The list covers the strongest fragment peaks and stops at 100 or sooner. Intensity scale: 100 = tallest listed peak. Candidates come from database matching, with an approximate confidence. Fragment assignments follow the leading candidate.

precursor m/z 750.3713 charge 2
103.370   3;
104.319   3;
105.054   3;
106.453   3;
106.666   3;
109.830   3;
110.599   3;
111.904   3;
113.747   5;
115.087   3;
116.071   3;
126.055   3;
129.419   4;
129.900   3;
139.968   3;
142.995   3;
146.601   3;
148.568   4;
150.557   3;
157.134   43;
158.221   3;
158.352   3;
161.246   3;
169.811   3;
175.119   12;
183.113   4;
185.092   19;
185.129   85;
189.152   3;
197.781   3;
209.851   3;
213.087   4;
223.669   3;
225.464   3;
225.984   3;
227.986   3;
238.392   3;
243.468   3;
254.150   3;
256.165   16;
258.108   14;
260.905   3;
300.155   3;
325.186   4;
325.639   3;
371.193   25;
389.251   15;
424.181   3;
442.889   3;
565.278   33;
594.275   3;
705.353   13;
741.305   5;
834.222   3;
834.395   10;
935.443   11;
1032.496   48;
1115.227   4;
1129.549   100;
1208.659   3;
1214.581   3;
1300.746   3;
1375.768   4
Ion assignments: y1 at 175.12, y3 at 389.25, y6 at 705.35, y7 at 834.40, y8 at 935.44, y9 at 1032.50, y10 at 1129.55, y10(2+) at 565.28, b2 at 185.13, b3 at 256.17, b4 at 371.19, a2 at 157.13, internal DP-CO at 185.09, internal DP at 213.09, internal AAD at 258.11
Proposed peptide: LAADPPTENSDITR, probability 0.99
Calculated monoisotopic mass: 1498.7264 Da | Mass error: +1.1 ppm | Neutral mass: 1498.728 Da | Peptide ends: one end was not made by the enzyme | Order not fixed by the main ion series: L1-A2, N9-D11, I12-T13

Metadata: The protease used was trypsin. Analysis was carried out on Q Exactive.